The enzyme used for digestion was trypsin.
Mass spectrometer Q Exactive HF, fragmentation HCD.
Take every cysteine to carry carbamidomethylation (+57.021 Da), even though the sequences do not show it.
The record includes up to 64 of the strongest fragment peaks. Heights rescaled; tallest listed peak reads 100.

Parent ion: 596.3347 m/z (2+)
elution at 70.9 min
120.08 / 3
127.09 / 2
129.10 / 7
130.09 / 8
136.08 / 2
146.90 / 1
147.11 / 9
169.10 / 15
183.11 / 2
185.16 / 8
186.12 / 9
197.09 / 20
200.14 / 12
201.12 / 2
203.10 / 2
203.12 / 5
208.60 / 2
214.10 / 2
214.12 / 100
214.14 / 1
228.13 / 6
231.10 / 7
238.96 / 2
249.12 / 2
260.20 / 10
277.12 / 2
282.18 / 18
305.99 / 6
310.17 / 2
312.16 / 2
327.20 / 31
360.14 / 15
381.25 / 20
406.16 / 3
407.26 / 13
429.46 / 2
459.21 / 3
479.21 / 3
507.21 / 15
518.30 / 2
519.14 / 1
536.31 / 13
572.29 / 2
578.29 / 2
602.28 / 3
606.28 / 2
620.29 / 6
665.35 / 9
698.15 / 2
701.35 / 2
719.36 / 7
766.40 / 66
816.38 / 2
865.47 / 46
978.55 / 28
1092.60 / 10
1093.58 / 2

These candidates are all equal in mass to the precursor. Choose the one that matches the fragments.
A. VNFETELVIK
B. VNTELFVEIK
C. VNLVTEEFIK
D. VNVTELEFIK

The answer is C, VNLVTEEFIK.

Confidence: 99%
Matched peaks: [(147.11, "y1"), (260.20, "y2"), (407.26, "y3"), (536.31, "y4"), (665.35, "y5"), (766.40, "y6"), (865.47, "y7"), (978.55, "y8"), (1092.60, "y9"), (214.12, "b2"), (327.20, "b3"), (129.10, "y1-H2O"), (130.09, "y1-NH3"), (518.30, "y4-H2O"), (197.09, "b2-NH3"), (310.17, "b3-NH3"), (186.12, "a2"), (183.11, "internal VT-H2O"), (200.14, "internal NL-CO"), (201.12, "internal VT"), (203.10, "internal TE-CO"), (228.13, "internal NL"), (231.10, "internal TE"), (249.12, "internal EF-CO"), (277.12, "internal EF"), (360.14, "internal TEE"), (406.16, "internal EEF"), (459.21, "internal VTEE"), (507.21, "internal TEEF"), (120.08, "imm. F")]